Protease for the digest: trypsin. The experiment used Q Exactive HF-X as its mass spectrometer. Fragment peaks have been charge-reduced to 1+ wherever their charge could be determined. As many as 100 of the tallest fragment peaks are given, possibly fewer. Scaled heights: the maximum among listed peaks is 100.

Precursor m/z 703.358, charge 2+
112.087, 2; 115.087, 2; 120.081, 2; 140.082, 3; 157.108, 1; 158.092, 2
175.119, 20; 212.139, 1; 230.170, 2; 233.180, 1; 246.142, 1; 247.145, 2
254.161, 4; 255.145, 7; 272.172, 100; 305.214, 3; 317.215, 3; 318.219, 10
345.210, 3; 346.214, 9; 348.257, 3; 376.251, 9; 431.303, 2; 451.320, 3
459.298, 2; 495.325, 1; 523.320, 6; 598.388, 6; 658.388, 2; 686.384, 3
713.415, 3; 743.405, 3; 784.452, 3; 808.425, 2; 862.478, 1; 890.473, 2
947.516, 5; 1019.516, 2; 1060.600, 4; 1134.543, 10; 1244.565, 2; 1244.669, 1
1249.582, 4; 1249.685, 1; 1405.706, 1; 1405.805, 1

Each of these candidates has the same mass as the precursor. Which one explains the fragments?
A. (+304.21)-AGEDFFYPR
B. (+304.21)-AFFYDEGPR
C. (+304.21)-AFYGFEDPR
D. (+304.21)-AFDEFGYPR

Candidate C: (+304.21)-AFYGFEDPR.

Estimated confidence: 0.99
Identified fragments: R-NH3 immonium (112.087), F immonium (120.081), y1-H2O (157.108), y1-NH3 (158.092), y1 (175.119), y2-H2O (254.161), y2-NH3 (255.145), y2 (272.172), cleaved tag (305.214), a1 (348.257), b1 (376.251), a2 (495.325), b2 (523.320), a3 (658.388), b3 (686.384), b4 (743.405), a5 (862.478), b5 (890.473), b6 (1019.516), b7 (1134.543), precursor (1405.706)